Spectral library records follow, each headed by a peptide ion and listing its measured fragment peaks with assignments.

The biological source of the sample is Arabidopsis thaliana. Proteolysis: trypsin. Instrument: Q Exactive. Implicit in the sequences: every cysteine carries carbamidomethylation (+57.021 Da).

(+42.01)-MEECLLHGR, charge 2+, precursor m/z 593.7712
84.045	13	imm E-H2O
85.012	4	?
86.097	14	imm L/I
89.061	4	?
91.058	8	?
92.017	7	?
97.901	5	?
98.061	22	?
102.056	59	imm E
104.053	27	imm M
110.072	12	imm H
129.103	5	?
133.044	14	imm C(cam)
133.086	10	?
136.077	5	?
146.064	71	a1
174.059	70	b1
175.120	20	y1
176.021	4	?
177.114	4	?
178.054	11	?
199.182	6	?
210.026	77	?
231.098	9	int(EE-CO)
232.141	82	y2
239.096	10	?
241.082	10	int(EE-H2O)
241.998	5	?
246.128	6	int(CL-CO)
259.093	32	int(EE)
274.123	4	int(CL)
285.011	11	?
290.082	4	int(EC)
299.063	8	?
303.102	37	b2
328.115	13	?
352.172	9	y3-NH3
355.071	40	?
369.200	100	y3
378.203	23	y6^2+
401.114	15	int(EEC-H2O)
419.124	12	int(EEC)
432.145	27	b3
433.720	15	y7-H2O^2+
442.726	13	y7^2+
449.171	16	?
465.260	4	y4-NH3
482.285	75	y4
489.235	11	?
498.241	26	y8-H2O^2+
501.167	29	?
507.246	16	y8^2+
584.768	7	precursor-H2O^2+
614.250	16	?
705.258	5	b5
738.375	5	y6-NH3
755.401	73	y6
866.439	7	y7-H2O
867.425	5	?
884.443	53	y7
960.509	5	?
995.474	11	y8-H2O
996.464	7	y8-NH3
1013.488	41	y8
Reliability: 99%

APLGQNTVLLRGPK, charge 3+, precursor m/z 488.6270
101.072	9	imm Q
110.072	19	?
115.022	13	?
120.082	95	?
125.024	30	?
126.056	8	?
129.103	65	y1-H2O
130.087	15	y1-NH3
136.076	27	?
141.103	36	a2
147.113	23	y1
159.990	9	?
160.043	20	?
169.098	39	b2
173.130	10	?
175.120	11	?
176.021	17	?
178.054	47	?
183.150	46	?
187.145	10	?
197.131	8	?
201.125	10	?
210.026	100	?
211.146	25	?
212.023	13	?
212.042	18	?
226.119	17	?
244.065	12	?
258.147	21	?
260.042	39	?
260.152	21	?
276.155	20	?
277.016	12	?
277.103	16	?
277.159	26	?
278.029	8	?
278.056	13	?
341.190	10	?
342.194	33	?
342.232	10	y6^2+
391.242	9	?
418.997	28	?
457.293	8	y4
464.951	50	y13^3+
470.288	15	?
485.311	20	?
499.313	7	y9^2+
553.266	8	?
554.829	11	y10-NH3^2+
570.376	24	y5
583.343	13	y11-NH3^2+
591.855	79	y11^2+
593.310	11	?
630.876	10	?
639.882	11	y12-NH3^2+
648.397	72	y12^2+
683.460	56	y6
696.925	30	y13^2+
782.525	9	y7
828.468	17	?
883.566	10	?
997.623	8	y9
1201.539	8	?
1507.336	8	?
Reliability: 99%

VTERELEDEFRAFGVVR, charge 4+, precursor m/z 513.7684
150.941	3	?
162.433	4	?
167.020	4	?
173.129	12	a2
175.119	14	y1
178.053	7	?
210.026	22	?
216.719	3	?
234.024	7	?
303.069	7	?
350.702	4	?
476.279	37	y8^2+
482.579	3	?
532.401	4	?
540.800	23	y9^2+
561.313	3	?
574.968	6	y14^3+
598.318	17	y10^2+
598.812	15	?
611.983	5	?
612.314	7	?
617.984	25	y15^3+
618.319	38	y15^3+ iso1
636.992	8	?
637.322	11	?
645.664	4	?
645.995	11	?
648.377	8	y6
651.666	100	y16^3+
652.660	5	?
654.991	6	?
655.329	12	?
662.836	10	y11^2+
671.693	4	?
745.427	4	?
826.417	5	?
840.416	5	?
841.401	4	?
873.388	8	?
876.459	5	?
1002.448	9	?
1192.835	4	?
Reliability: 99%

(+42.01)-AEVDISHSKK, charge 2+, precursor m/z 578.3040
84.045	10	imm E-H2O
84.082	16	imm K-NH3
86.097	16	imm L/I
87.056	20	?
87.631	10	?
91.058	13	?
97.899	31	?
101.072	11	?
102.056	54	imm E
104.054	17	?
105.409	9	?
114.056	40	b1
129.103	36	y1-H2O
138.048	11	?
147.113	25	y1
154.934	9	?
157.098	95	?
158.030	11	?
158.094	10	?
167.056	10	?
175.120	11	?
186.088	17	?
201.124	16	?
205.102	100	?
210.027	37	?
216.046	19	?
220.004	30	?
232.042	9	?
233.095	43	?
239.096	21	?
243.098	72	b2
262.154	10	?
270.092	10	?
287.060	14	?
300.064	17	?
342.169	18	b3
347.138	21	?
355.070	49	?
356.073	59	?
361.226	11	?
374.086	13	?
457.260	18	y8^2+
492.301	10	?
512.783	18	y9-H2O^2+
521.252	22	?
569.305	19	precursor-H2O^2+
586.330	22	y5
650.298	15	?
699.413	18	y6
737.326	57	?
808.369	37	?
814.452	55	y7
905.384	12	?
906.375	11	?
913.508	32	y8
922.409	74	?
Reliability: 99%

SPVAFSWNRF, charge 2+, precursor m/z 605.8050
84.045	6	?
84.082	14	?
85.012	5	?
86.097	36	?
97.896	30	?
104.194	5	?
110.072	15	?
112.991	9	?
113.999	6	?
120.082	22	imm F
129.102	12	?
130.065	47	?
134.993	6	?
136.077	8	?
157.097	44	a2
158.487	5	?
159.093	6	imm W
159.674	5	?
169.134	22	int(PV-CO)
170.060	13	?
175.120	6	?
178.054	14	?
185.092	59	b2
185.166	6	?
197.130	17	int(PV)
210.025	36	?
212.141	6	?
222.768	6	?
233.019	5	?
266.150	16	b3-H2O
268.166	11	int(PVA)
284.059	5	?
284.160	45	b3
327.205	7	a4
342.833	5	?
355.198	27	b4
380.926	5	?
400.638	5	?
436.229	6	y3
502.260	6	b5
562.285	9	y9^2+
622.309	22	y4
709.343	50	y5
856.413	66	y6
927.448	100	y7
1026.520	29	y8
Reliability: 99%